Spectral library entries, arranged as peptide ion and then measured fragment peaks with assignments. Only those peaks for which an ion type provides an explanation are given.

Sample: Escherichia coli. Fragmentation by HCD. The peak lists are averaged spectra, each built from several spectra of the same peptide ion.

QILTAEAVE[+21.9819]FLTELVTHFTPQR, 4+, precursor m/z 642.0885
-----
102.055/25.0% immonium E
110.071/83.2% immonium H
120.081/78.2% immonium F
145.097/14.5% int(TA-CO)
173.092/18.3% int(TA)
175.119/51.3% y1
187.144/15.2% int(LT-CO)
197.129/63.6% int(LT-H2O)
214.155/62.6% a2
215.140/19.0% int(LT)
224.139/25.4% b2-H2O
231.097/32.3% int(TE)
239.114/16.1% int(TH)
242.150/14.3% b2
383.205/23.6% y3-NH3
393.206/39.2% y6++
400.230/43.8% y3
443.729/18.2% y7++
501.279/54.3% y4
638.349/13.2% b6-H2O
648.346/100.0% y5
664.856/14.3% y11++
709.385/14.3% b7-H2O
785.404/48.8% y6
870.440/20.9% y14++
886.454/59.8% y7
919.979/13.0% y15++
955.493/14.4% y16++
960.469/22.2% b9-NH3
985.525/25.7% y8
1020.014/13.2% y17++
-----
Posterior probability: 99%

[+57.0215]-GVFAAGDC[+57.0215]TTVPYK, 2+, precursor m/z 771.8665
-----
120.081/18.6% immonium F
129.103/28.7% y1-H2O
147.113/14.9% y1
186.124/100.0% a2
214.119/56.1% b2
219.113/8.0% int(FA)
233.129/11.1% int(PY-CO)
261.124/5.0% int(PY)
310.177/6.4% y2
361.188/21.5% b3
407.230/55.9% y3
432.227/7.1% b4
868.424/4.1% y7
1040.473/9.6% y9
1111.507/15.9% y10
1182.548/10.3% y11
1329.610/6.3% y12
-----
Posterior probability: 99%

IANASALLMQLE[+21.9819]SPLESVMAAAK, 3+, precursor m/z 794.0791
-----
183.151/49.4% int(PL-CO)
185.130/92.1% b2
211.146/36.6% int(PL)
218.152/30.3% y2
299.174/62.3% b3
491.268/30.7% y5
508.780/34.0% y10++
677.371/41.9% y7
806.413/49.5% y8
813.905/31.5% y15++
870.445/38.9% y16++
926.986/36.2% y17++
927.490/50.1% y17++ isotope
962.507/43.9% y18++
1006.022/87.7% y19++
1016.553/72.5% y10
1041.539/44.9% y20++
1098.565/100.0% y21++
1103.585/49.4% y11
1125.569/36.2% y22-NH3++
1134.087/65.2% y22++
-----
Posterior probability: 99%

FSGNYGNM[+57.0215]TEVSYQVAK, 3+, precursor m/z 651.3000
-----
101.071/4.4% immonium Q
102.055/4.6% immonium E
120.081/100.0% immonium F
127.050/2.4% int(SG-H2O)
129.102/9.1% y1-H2O
130.086/5.1% y1-NH3
136.075/21.2% immonium Y
145.060/3.2% int(SG)
147.112/8.5% y1
172.071/5.0% int(GN)
200.139/2.9% y2-H2O
207.112/22.3% a2
217.097/2.9% b2-H2O
218.150/8.3% y2
235.107/8.1% b2
259.103/4.8% int(SGN)
292.128/3.8% b3
317.218/4.5% y3
379.161/3.1% int(SYQ)
419.155/2.4% int(M[+57.0215]TE)
445.275/3.2% y4
608.339/4.1% y5
695.372/9.5% y6
794.439/7.4% y7
923.481/3.8% y8
1006.517/8.9% y9-H2O
-----
Posterior probability: 90%
Not ruled out: [+57.0215]-FSGNYGNMTEVSYQVAK [5%]

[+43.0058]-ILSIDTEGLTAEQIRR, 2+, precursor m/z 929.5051
-----
129.102/17.5% a1
157.097/13.9% b1
175.119/26.3% y1
201.123/4.0% int(LS)
270.180/12.1% b2
339.202/19.9% b3-H2O
357.213/7.2% b3
452.285/6.1% b4-H2O
522.301/34.0% y9++
572.359/6.6% y4
628.344/3.9% y11-H2O++
637.346/100.0% y11++
694.859/3.7% y12++
755.417/5.3% y6-NH3
794.916/6.0% y14++
851.460/10.2% y15++
856.465/9.1% y7-NH3
920.502/8.1% p-H2O++
920.991/86.9% p-NH3++
1026.570/8.5% y9-NH3
1043.591/4.2% y9
1371.679/8.0% y12-NH3
-----
Posterior probability: 99%